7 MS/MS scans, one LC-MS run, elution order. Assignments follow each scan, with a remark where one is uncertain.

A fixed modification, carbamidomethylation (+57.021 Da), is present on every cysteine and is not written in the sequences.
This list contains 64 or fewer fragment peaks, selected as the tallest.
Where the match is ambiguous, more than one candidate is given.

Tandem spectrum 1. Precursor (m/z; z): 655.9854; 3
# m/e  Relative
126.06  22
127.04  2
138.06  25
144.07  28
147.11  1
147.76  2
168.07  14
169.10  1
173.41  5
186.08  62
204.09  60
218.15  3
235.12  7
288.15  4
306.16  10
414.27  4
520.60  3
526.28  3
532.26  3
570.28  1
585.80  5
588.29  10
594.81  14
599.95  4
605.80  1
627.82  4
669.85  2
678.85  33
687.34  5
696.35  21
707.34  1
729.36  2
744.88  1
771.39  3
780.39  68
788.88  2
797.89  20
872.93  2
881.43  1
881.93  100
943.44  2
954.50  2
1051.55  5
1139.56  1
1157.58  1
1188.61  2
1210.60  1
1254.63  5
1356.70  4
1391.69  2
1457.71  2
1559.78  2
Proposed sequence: APHPSHTSQPVAK + O-linked sugar of composition HexNAc3 (+609.238 Da) (site open)
Estimated confidence: 90%
Peak annotations: {"147.11": "y1", "218.15": "y2", "414.27": "y4", "954.50": "y9", "1051.55": "y10", "526.28": "y10++", "1188.61": "y11", "594.81": "y11++", "169.10": "b2", "306.16": "b3", "943.44": "b9", "1139.56": "b11", "570.28": "b11++", "1210.60": "b12", "605.80": "b12++", "585.80": "y11-H2O++", "288.15": "b3-H2O", "138.06": "oxonium HexNAc fragment", "144.07": "oxonium HexNAc fragment", "168.07": "oxonium HexNAc-2H2O", "186.08": "oxonium HexNAc-H2O", "204.09": "oxonium HexNAc", "520.60": "Y1+++", "678.85": "Y0++", "780.39": "Y1++", "1356.70": "Y0", "1559.78": "Y1", "235.12": "int(PH)"}

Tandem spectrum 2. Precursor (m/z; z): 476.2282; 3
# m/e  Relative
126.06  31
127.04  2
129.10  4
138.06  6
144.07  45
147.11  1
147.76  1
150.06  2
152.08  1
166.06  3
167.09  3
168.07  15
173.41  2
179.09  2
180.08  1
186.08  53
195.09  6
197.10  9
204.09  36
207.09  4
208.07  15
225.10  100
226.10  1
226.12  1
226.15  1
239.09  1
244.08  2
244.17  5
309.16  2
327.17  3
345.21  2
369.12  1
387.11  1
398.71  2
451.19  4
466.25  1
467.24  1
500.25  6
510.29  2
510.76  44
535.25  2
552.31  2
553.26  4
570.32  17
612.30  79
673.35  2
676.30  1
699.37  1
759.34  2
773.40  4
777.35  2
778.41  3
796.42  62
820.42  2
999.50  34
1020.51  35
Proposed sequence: SHPEPQTPK and O-linked sugar of composition HexNAc2 (+406.159 Da), position not fixed by the fragments
Estimated confidence: 90%
Peak annotations: {"147.11": "y1", "244.17": "y2", "345.21": "y3", "570.32": "y5", "699.37": "y6", "796.42": "y7", "398.71": "y7++", "467.24": "y8++", "225.10": "b2", "451.19": "b4", "676.30": "b6", "777.35": "b7", "129.10": "y1-H2O", "226.15": "y2-H2O", "552.31": "y5-H2O", "778.41": "y7-H2O", "207.09": "b2-H2O", "759.34": "b7-H2O", "197.10": "a2", "138.06": "oxonium HexNAc fragment", "144.07": "oxonium HexNAc fragment", "168.07": "oxonium HexNAc-2H2O", "186.08": "oxonium HexNAc-H2O", "204.09": "oxonium HexNAc", "510.76": "Y0++", "612.30": "Y1++", "1020.51": "Y0", "226.12": "int(PQ)", "309.16": "int(PQT-H2O)", "327.17": "int(PQT)", "553.26": "int(PEPQT)"}

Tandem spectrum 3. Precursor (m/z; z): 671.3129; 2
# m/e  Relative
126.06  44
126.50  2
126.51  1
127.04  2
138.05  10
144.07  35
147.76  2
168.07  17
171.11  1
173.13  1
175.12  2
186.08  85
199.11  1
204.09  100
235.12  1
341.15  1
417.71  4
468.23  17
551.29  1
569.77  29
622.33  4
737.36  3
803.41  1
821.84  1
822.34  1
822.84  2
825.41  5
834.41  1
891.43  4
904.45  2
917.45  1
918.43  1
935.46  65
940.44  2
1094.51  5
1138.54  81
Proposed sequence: TPDATFQR, carrying O-linked sugar of composition HexNAc2 (+406.159 Da) at an undetermined site
Estimated confidence: 90%
Peak annotations: {"175.12": "y1", "551.29": "y4", "622.33": "y5", "737.36": "y6", "834.41": "y7", "417.71": "y7++", "199.11": "b2", "171.11": "a2", "138.05": "oxonium HexNAc fragment", "144.07": "oxonium HexNAc fragment", "168.07": "oxonium HexNAc-2H2O", "186.08": "oxonium HexNAc-H2O", "204.09": "oxonium HexNAc", "468.23": "Y0++", "569.77": "Y1++", "935.46": "Y0", "1138.54": "Y1"}

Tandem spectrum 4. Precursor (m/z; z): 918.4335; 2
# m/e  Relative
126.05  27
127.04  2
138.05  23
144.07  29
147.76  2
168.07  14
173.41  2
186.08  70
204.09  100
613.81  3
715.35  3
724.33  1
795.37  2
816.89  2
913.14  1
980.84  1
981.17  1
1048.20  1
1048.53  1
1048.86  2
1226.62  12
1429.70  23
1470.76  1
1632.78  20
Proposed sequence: unassigned

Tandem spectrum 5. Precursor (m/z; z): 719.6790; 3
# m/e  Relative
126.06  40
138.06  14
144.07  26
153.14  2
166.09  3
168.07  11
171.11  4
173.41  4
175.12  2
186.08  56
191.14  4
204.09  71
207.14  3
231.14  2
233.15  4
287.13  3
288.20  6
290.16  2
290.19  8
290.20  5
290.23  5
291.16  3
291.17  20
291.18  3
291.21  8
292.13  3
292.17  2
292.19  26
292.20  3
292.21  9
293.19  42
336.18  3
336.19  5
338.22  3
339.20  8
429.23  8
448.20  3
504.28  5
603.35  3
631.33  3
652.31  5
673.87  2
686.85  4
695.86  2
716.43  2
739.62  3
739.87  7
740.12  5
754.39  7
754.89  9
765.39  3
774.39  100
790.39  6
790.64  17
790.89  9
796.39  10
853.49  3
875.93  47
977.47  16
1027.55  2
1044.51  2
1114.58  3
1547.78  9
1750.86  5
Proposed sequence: SAQFSSSHLVSELR plus O-linked sugar of composition HexNAc3 (+609.238 Da), site not determined
Estimated confidence: 90%
Peak annotations: {"175.12": "y1", "288.20": "y2", "504.28": "y4", "603.35": "y5", "716.43": "y6", "853.49": "y7", "1027.55": "y9", "1114.58": "y10", "631.33": "y11++", "287.13": "b3", "1044.51": "b10", "686.85": "y12-NH3++", "138.06": "oxonium HexNAc fragment", "144.07": "oxonium HexNAc fragment", "168.07": "oxonium HexNAc-2H2O", "186.08": "oxonium HexNAc-H2O", "204.09": "oxonium HexNAc", "774.39": "Y0++", "875.93": "Y1++", "1547.78": "Y0", "1750.86": "Y1", "429.23": "int(LVSE)"}

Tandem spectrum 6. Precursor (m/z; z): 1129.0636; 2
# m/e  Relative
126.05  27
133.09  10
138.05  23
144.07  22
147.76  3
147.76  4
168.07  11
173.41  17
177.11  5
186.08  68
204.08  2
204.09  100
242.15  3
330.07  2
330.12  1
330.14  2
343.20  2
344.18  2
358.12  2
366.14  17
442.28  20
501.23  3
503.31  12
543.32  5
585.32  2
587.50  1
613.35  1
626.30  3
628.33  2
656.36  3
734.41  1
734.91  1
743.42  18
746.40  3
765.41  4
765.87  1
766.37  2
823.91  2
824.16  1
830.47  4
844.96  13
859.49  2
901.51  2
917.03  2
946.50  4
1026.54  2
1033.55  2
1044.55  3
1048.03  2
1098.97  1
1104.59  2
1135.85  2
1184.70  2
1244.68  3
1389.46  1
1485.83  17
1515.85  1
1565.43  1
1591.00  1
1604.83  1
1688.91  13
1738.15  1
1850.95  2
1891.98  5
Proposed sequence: IQTELASSLTPGLR, carrying O-linked sugar of composition HexNAc3Hex1 (+771.291 Da) at an undetermined site
Estimated confidence: 90%
Peak annotations: {"442.28": "y4", "543.32": "y5", "830.47": "y8", "901.51": "y9", "1244.68": "y12", "242.15": "b2", "343.20": "b3", "585.32": "b5", "656.36": "b6", "1044.55": "b10", "1026.54": "b10-H2O", "138.05": "oxonium HexNAc fragment", "144.07": "oxonium HexNAc fragment", "168.07": "oxonium HexNAc-2H2O", "186.08": "oxonium HexNAc-H2O", "204.09": "oxonium HexNAc", "366.14": "oxonium HexHexNAc", "743.42": "Y0++", "844.96": "Y1++", "1485.83": "Y0", "1688.91": "Y1", "344.18": "int(TEL)"}

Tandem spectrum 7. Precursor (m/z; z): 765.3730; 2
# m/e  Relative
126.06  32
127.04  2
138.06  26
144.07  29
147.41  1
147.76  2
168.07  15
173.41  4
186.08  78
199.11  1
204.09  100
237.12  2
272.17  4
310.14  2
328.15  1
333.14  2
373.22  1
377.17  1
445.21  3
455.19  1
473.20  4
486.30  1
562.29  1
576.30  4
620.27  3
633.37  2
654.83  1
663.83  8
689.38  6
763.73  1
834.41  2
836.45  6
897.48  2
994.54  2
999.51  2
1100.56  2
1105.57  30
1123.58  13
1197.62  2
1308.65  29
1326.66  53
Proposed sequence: EPTYFLTPR, carrying O-linked sugar of composition HexNAc2 (+406.159 Da) at an undetermined site
Estimated confidence: 90%
Peak annotations: {"272.17": "y2", "373.22": "y3", "486.30": "y4", "633.37": "y5", "897.48": "y7", "994.54": "y8", "328.15": "b3", "310.14": "b3-H2O", "473.20": "b4-H2O", "620.27": "b5-H2O", "834.41": "b7-H2O", "199.11": "a2", "138.06": "oxonium HexNAc fragment", "144.07": "oxonium HexNAc fragment", "168.07": "oxonium HexNAc-2H2O", "186.08": "oxonium HexNAc-H2O", "204.09": "oxonium HexNAc", "562.29": "Y0++", "663.83": "Y1++", "1123.58": "Y0", "1326.66": "Y1"}

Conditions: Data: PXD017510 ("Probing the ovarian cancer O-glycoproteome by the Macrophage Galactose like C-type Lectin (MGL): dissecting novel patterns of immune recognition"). The sample under study is from Homo sapiens. The study probes the ovarian cancer O-glycoproteome for Tn-carrying glycopeptides that bind the dendritic cell lectin MGL, using lectin weak affinity chromatography with MGL or VVA on glycoengineered ovarian cancer cells (COSMC knockout SimpleCells) and tumor tissues. These runs are VVA-enriched glycopeptides from total cell lysate or secretome of two ovarian cancer cell lines. Sample details: strain: OVCAR-3; material: total cell lysate; genotype: COSMC knockout (SimpleCell); medium: RPMI 1640 with 10% fetal calf serum; health: ovarian cancer; extract: VVA lectin weak affinity chromatography Tn-glycopeptide enrichment. enzyme=trypsin. The peptide ions were fragmented by HCD; the mass spectrometer was Orbitrap Fusion.